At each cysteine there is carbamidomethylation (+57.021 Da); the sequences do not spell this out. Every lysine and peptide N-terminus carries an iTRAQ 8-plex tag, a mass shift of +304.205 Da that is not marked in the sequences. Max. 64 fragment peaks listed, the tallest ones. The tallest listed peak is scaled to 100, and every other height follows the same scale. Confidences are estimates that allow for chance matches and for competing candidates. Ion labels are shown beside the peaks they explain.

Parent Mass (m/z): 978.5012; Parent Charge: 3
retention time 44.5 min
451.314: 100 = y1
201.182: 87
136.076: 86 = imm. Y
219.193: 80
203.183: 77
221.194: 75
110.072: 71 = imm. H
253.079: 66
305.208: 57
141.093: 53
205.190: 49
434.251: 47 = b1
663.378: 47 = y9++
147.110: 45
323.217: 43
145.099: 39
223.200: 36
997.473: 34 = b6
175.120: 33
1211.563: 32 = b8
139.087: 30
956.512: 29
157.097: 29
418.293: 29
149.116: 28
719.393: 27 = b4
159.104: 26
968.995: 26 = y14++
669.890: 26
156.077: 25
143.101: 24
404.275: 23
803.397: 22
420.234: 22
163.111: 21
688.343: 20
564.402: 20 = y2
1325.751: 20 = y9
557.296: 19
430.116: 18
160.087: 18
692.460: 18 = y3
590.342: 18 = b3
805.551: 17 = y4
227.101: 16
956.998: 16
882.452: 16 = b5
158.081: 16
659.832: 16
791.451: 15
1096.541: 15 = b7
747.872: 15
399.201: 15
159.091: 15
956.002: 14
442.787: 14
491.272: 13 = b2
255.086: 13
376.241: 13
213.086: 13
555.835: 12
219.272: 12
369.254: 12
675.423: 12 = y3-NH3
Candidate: EGVEYDVDYSFPGDNHLQIK 99%
Modified residues: only the fixed ones
Calculated mass: 2932.4704 Da
Share of listed intensity explained: 31%
Backbone bonds with an ion: 13 of 19
Specificity: one end was not made by the enzyme
Order not shown by the fragments: Y9-F11, P12-H16

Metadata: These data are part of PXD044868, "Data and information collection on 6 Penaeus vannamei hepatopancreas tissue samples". Biological source: Penaeus vannamei. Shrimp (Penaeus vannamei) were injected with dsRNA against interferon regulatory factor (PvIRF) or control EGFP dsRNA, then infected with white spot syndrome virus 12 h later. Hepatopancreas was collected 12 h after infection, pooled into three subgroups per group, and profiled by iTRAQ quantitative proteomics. Enzymatic digestion was performed using trypsin. These spectra were measured on Q Exactive HF.